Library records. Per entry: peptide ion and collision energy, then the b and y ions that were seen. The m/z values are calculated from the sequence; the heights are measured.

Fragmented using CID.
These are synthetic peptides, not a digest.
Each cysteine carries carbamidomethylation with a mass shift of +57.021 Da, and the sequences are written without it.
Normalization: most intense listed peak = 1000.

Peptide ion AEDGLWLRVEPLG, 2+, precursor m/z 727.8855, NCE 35
286.18	385 = y3+;
316.11	27 = b3+;
373.14	16 = b4+;
392.24	9 = y7++;
415.22	55 = y4+;
471.25	7 = b8++;
485.28	26 = y8++;
486.22	83 = b5+;
514.29	39 = y5+;
541.82	18 = y9++;
570.33	43 = y10++;
585.30	93 = b10++;
627.85	85 = y11++;
633.83	272 = b11++;
670.39	349 = y6+;
672.30	154 = b6+;
690.37	667 = b12++;
692.37	88 = y12++;
783.47	181 = y7+;
785.38	130 = b7+;
941.48	91 = b8+;
969.55	300 = y8+;
1040.55	161 = b9+;
1082.64	36 = y9+;
1139.66	30 = y10+;
1169.59	1000 = b10+;
1254.68	21 = y11+;
1266.65	4 = b11+

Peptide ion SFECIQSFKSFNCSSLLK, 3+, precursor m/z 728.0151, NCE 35
230.66	5 = y4++;
235.11	69 = b2+;
260.20	9 = y2+;
274.18	1 = y5++;
354.19	9 = y6++;
364.15	22 = b3+;
373.28	20 = y3+;
460.31	17 = y4+;
524.18	25 = b4+;
528.26	42 = y9++;
547.34	28 = y5+;
564.26	12 = b9++;
592.31	78 = y10++;
607.78	5 = b10++;
637.27	71 = b5+;
665.84	130 = y11++;
681.31	47 = b11++;
707.38	62 = y6+;
709.36	375 = y12++;
765.32	88 = b6+;
773.39	307 = y13++;
821.42	85 = y7+;
829.93	145 = y14++;
852.36	26 = b7+;
909.95	321 = y15++;
968.49	35 = y8+;
974.47	1000 = y16++;
999.42	43 = b8+;
1048.00	8 = y17++;
1055.52	69 = y9+;
1183.61	12 = y10+;
1214.55	15 = b10+;
1361.62	2 = b11+

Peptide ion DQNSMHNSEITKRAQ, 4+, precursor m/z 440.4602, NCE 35
147.08	27 = y1+;
168.11	2 = y4+++;
218.11	7 = y2+;
239.49	6 = y6+++;
244.09	307 = b2+;
251.66	14 = y4++;
282.50	17 = y7+++;
302.18	37 = y5++;
311.51	32 = y8+++;
349.52	13 = y9+++;
357.14	38 = b6++;
358.14	25 = b3+;
358.72	375 = y6++;
374.21	29 = y3+;
423.25	859 = y7++;
445.17	19 = b4+;
457.67	48 = b8++;
462.54	103 = b12+++;
466.76	124 = y8++;
467.90	1000 = y12+++;
502.31	74 = y4+;
522.20	82 = b9++;
523.78	243 = y9++;
538.25	125 = b14+++;
548.60	109 = y14+++;
576.21	52 = b5+;
578.74	35 = b10++;
592.31	244 = y10++;
603.36	54 = y5+;
629.26	9 = b11++;
657.83	53 = y11++;
693.31	3 = b12++;
701.35	15 = y12++;
713.27	3 = b6+;
716.44	10 = y6+;
758.37	3 = y13++;
771.36	1 = b13++;
822.40	1 = y14++;
827.31	3 = b7+;
845.48	4 = y7+;
914.34	2 = b8+;
932.52	2 = y8+;
1043.38	2 = b9+;
1046.56	1 = y9+

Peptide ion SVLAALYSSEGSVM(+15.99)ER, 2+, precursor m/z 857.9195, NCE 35
300.19	19 = b3+;
304.16	69 = y2+;
371.23	22 = b4+;
442.27	75 = b5+;
451.20	705 = y3+;
499.22	4 = y9++;
550.27	266 = y4+;
555.35	186 = b6+;
580.75	16 = y10++;
637.29	423 = y11++;
637.30	423 = y5+;
694.32	1000 = y6+;
708.33	49 = y13++;
718.41	287 = b7+;
764.87	60 = y14++;
805.45	263 = b8+;
814.40	21 = y15++;
823.36	439 = y7+;
892.48	125 = b9+;
910.39	536 = y8+;
997.43	760 = y9+;
1021.52	238 = b10+;
1078.54	315 = b11+;
1160.49	736 = y10+;
1165.57	166 = b12+;
1264.64	241 = b13+;
1273.57	191 = y11+;
1344.61	90 = y12+;
1411.68	113 = b14+;
1415.65	42 = y13+;
1528.73	8 = y14+;
1540.72	63 = b15+

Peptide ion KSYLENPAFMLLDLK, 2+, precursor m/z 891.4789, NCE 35
260.20	69 = y2+;
375.22	100 = y3+;
379.20	26 = b3+;
440.25	15 = y7++;
452.23	4 = b8++;
488.31	101 = y4+;
492.28	69 = b4+;
524.30	5 = y9++;
525.77	15 = b9++;
581.32	6 = y10++;
591.29	59 = b10++;
601.39	128 = y5+;
621.32	196 = b5+;
647.83	76 = b11++;
702.38	11 = y12++;
704.37	36 = b12++;
732.43	177 = y6+;
735.37	226 = b6+;
761.88	55 = b13++;
818.43	44 = b14++;
827.43	59 = y14++;
832.42	29 = b7+;
879.50	149 = y7+;
903.46	83 = b8+;
950.54	74 = y8+;
1047.59	1000 = y9+;
1050.53	192 = b9+;
1161.63	542 = y10+;
1181.57	191 = b10+;
1290.68	381 = y11+;
1294.65	153 = b11+;
1403.76	146 = y12+;
1407.73	170 = b12+;
1522.76	439 = b13+;
1566.82	79 = y13+;
1635.85	125 = b14+;
1653.86	216 = y14+

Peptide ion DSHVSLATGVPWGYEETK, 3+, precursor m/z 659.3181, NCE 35
203.07	1 = b2+;
220.10	1 = b4++;
248.16	6 = y2+;
263.62	1 = b5++;
340.13	1 = b3+;
355.68	1 = b7++;
363.67	1 = y6++;
377.20	3 = y3+;
406.20	4 = b8++;
434.71	49 = b9++;
439.19	6 = b4+;
456.71	2 = y7++;
484.25	254 = b10++;
505.23	1000 = y8++;
506.25	129 = y4+;
526.23	110 = b5+;
532.77	26 = b11++;
554.77	13 = y9++;
583.28	10 = y10++;
625.81	33 = b12++;
633.80	15 = y11++;
639.31	10 = b6+;
669.31	16 = y5+;
669.32	16 = y12++;
710.35	17 = b7+;
726.33	35 = y6+;
735.85	17 = b14++;
769.38	1 = y14++;
800.38	8 = b15++;
811.39	15 = b8+;
864.90	9 = b16++;
868.42	141 = b9+;
887.44	1 = y16++;
912.41	20 = y7+;
915.42	13 = b17++;
967.48	336 = b10+;
1009.46	493 = y8+;
1108.53	6 = y9+;
1165.55	3 = y10+;
1250.62	1 = b12+

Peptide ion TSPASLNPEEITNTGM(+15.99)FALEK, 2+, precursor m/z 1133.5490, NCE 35
357.18	18 = b4+;
389.24	52 = y3+;
444.21	12 = b5+;
460.28	43 = y4+;
557.29	54 = b6+;
564.27	3 = y10++;
607.34	72 = y5+;
671.34	87 = b7+;
685.34	17 = y12++;
754.38	43 = y6+;
768.39	26 = b8+;
798.38	51 = y14++;
811.40	98 = y7+;
855.41	52 = y15++;
897.43	40 = b9+;
912.45	116 = y8+;
955.46	66 = y17++;
990.98	36 = y18++;
1026.47	234 = b10+;
1026.49	234 = y9+;
1039.51	1000 = y19++;
1127.54	3 = y10+;
1139.56	15 = b11+;
1240.61	160 = b12+;
1240.62	160 = y11+;
1354.65	35 = b13+;
1369.67	93 = y12+;
1498.71	45 = y13+;
1512.72	7 = b15+;
1595.76	663 = y14+;
1659.75	21 = b16+;
1709.81	240 = y15+;
1806.82	34 = b17+;
1822.89	23 = y16+;
1877.86	21 = b18+;
1909.92	26 = y17+;
1980.96	4 = y18+;
1990.94	34 = b19+

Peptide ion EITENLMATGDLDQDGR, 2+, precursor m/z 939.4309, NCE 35
344.18	8 = b3+;
347.17	69 = y3+;
438.20	4 = y8++;
473.22	18 = b4+;
475.23	103 = y4+;
488.72	5 = y9++;
524.24	11 = y10++;
587.27	48 = b5+;
590.25	298 = y5+;
646.30	7 = y12++;
700.35	223 = b6+;
703.32	206 = y13++;
703.34	206 = y6+;
767.84	60 = y14++;
818.36	417 = y7+;
818.37	417 = y15++;
831.39	212 = b7+;
874.91	27 = y16++;
875.39	958 = y8+;
902.43	191 = b8+;
976.43	940 = y9+;
1003.48	184 = b9+;
1047.47	1000 = y10+;
1060.50	41 = b10+;
1175.52	90 = b11+;
1178.51	696 = y11+;
1288.61	92 = b12+;
1291.59	142 = y12+;
1403.64	64 = b13+;
1405.64	147 = y13+;
1531.69	53 = b14+;
1534.68	23 = y14+;
1635.73	12 = y15+;
1646.72	53 = b15+;
1703.74	10 = b16+

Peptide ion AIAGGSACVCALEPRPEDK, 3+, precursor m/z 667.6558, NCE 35
256.17	14 = b3+;
262.14	8 = y2+;
313.19	9 = b4+;
370.21	5 = b5+;
371.20	8 = y6++;
391.18	4 = y3+;
435.72	7 = y7++;
457.24	11 = b6+;
488.24	3 = y4+;
492.26	6 = y8++;
527.78	3 = y9++;
528.28	6 = b7+;
644.34	16 = y5+;
657.33	6 = y11++;
688.31	5 = b8+;
737.34	49 = y12++;
741.39	16 = y6+;
757.37	4 = b15++;
772.86	51 = y13++;
787.38	3 = b9+;
805.89	3 = b16++;
816.38	52 = y14++;
844.89	99 = y15++;
870.41	13 = b17++;
870.43	13 = y7+;
873.40	283 = y16++;
908.92	1000 = y17++;
927.93	9 = b18++;
947.41	3 = b10+;
965.46	2 = y18++;
983.52	2 = y8+;
1018.44	1 = b11+;
1054.55	1 = y9+;
1131.53	3 = b12+;
1214.58	1 = y10+;
1260.57	2 = b13+;
1473.68	1 = y12+

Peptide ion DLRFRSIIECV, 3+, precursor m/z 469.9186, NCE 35
193.11	1 = b3++;
229.12	12 = b2+;
278.12	37 = y2+;
344.70	4 = b5++;
385.22	15 = b3+;
388.21	9 = b6++;
407.16	25 = y3+;
438.73	20 = y7++;
444.76	24 = b7++;
501.30	125 = b8++;
512.27	5 = y8++;
520.24	5 = y4+;
532.29	4 = b4+;
565.82	186 = b9++;
590.32	17 = y9++;
633.33	5 = y5+;
645.83	1000 = b10++;
646.86	203 = y10++;
688.39	1 = b5+;
720.36	9 = y6+;
775.42	1 = b6+;
876.46	1 = y7+;
888.51	1 = b7+